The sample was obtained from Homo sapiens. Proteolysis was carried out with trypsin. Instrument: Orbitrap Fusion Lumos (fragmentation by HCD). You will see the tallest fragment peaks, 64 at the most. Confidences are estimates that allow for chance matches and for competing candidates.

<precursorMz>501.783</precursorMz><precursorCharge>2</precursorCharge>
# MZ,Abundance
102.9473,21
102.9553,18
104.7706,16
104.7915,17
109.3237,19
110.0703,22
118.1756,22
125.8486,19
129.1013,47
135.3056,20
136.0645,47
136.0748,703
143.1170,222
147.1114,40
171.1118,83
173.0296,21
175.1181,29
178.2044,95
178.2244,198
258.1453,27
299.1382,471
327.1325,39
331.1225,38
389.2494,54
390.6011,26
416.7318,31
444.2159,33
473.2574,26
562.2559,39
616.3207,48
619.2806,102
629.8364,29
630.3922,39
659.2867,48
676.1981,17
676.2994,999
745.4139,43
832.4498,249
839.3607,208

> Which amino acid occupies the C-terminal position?
That is lysine (K).

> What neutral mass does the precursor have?
The calculation (m/z − 1.00728) × 2 returns 1001.551 Da.

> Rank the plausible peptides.
AVSDQLK(gg)K
Reliability: very high

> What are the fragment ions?
y1-H2O: 129.1013
a2: 143.1170
y1: 147.1114
b2: 171.1118
b3: 258.1453
y2: 389.2494
y6²⁺: 416.7318
y4: 630.3922
y5: 745.4139
y6: 832.4498

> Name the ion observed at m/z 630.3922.
The peak at m/z 630.3922 is the ion y4, which here means the last 4 residues (QLKK), charge 1+.

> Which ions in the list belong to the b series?
b2 and b3.

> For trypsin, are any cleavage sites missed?
None present.

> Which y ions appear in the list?
y1, y2, y4, y5 and y6.